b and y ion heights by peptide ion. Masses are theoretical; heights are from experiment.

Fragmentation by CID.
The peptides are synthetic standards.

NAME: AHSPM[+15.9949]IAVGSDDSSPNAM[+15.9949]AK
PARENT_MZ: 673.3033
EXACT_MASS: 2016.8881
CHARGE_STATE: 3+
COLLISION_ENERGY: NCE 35
M/Z        I(rel)     Annotation
================================
197.098    1          b4^2
209.103    10         b2
218.150    36         y2
270.615    6          b5^2
275.636    4          y5^2
296.135    23         b3
324.163    183        y6^2
327.157    30         b6^2
362.676    169        b7^2
365.185    102        y3
367.679    60         y7^2
393.188    26         b4
411.195    21         y8^2
412.210    260        b8^2
436.222    58         y4
440.721    92         b9^2
468.708    23         y9^2
484.237    97         b10^2
526.222    40         y10^2
540.224    52         b5
541.750    176        b11^2
550.265    46         y5
569.738    191        y11^2
598.248    282        y12^2
599.264    360        b12^2
642.780    459        b13^2
647.318    999        y6
653.308    151        b6
683.301    40         y14^2
686.296    315        b14^2
724.345    303        b7
734.350    408        y7
739.843    26         y15^2
791.844    62         b16^2
813.361    17         y16^2
821.382    247        y8
823.413    519        b8
827.362    190        b17^2
861.887    25         y17^2
880.435    111        b9
900.880    258        b18^2
905.403    45         y18^2
936.399    331        b19^2
936.409    331        y9
967.467    32         b10
1051.436   88         y10
1082.494   30         b11
1138.468   50         y11
1195.490   152        y12
1197.521   71         b12
1284.552   17         b13
1294.558   31         y13
1365.595   1          y14
1371.584   53         b14
END

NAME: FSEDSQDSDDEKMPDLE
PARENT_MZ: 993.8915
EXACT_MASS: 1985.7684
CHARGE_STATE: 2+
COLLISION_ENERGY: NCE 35
M/Z        I(rel)     Annotation
================================
364.150    9          b3
376.171    9          y3
473.224    612        y4
479.177    83         b4
566.209    47         b5
589.748    1          y10^2
604.265    228        y5
647.261    9          y11^2
692.263    6          b12^2
694.268    51         b6
711.290    15         y12^2
732.360    329        y6
754.807    22         y13^2
757.783    36         b13^2
806.309    24         b14^2
809.295    167        b7
812.320    24         y14^2
861.402    222        y7
863.823    303        b15^2
876.841    105        y15^2
896.327    44         b8
920.357    511        y16^2
920.365    511        b16^2
976.429    353        y8
1011.354   92         b9
1091.456   144        y9
1126.381   168        b10
1178.488   294        y10
1255.423   167        b11
1293.515   257        y11
1383.518   237        b12
1421.574   44         y12
1508.606   110        y13
1514.559   999        b13
1611.612   2          b14
1623.633   57         y14
1726.638   83         b15
1752.675   3          y15
1839.723   6          b16
END

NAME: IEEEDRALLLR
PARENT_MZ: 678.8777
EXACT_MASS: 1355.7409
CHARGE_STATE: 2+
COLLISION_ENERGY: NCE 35
M/Z        I(rel)     Annotation
================================
243.134    34         b2
288.203    41         y2
371.258    885        y6^2
372.177    14         b3
401.287    84         y3
422.196    5          b7^2
428.772    328        y7^2
478.738    11         b8^2
493.293    234        y8^2
501.219    7          b4
514.371    83         y4
535.280    13         b9^2
557.814    999        y9^2
585.408    171        y5
616.246    34         b5
622.336    52         y10^2
741.509    57         y6
772.347    61         b6
843.384    44         b7
856.536    6          y7
956.468    104        b8
985.579    4          y8
1069.552   160        b9
1114.621   5          y9
1182.636   305        b10
1243.664   1          y10
END

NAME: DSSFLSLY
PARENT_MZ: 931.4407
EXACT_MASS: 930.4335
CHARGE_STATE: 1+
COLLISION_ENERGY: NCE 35
M/Z        I(rel)     Annotation
================================
290.098    2          b3
295.165    9          y2
382.197    17         y3
437.167    33         b4
495.281    53         y4
550.251    206        b5
637.283    230        b6
642.350    36         y5
729.382    31         y6
750.367    999        b7
816.414    37         y7
END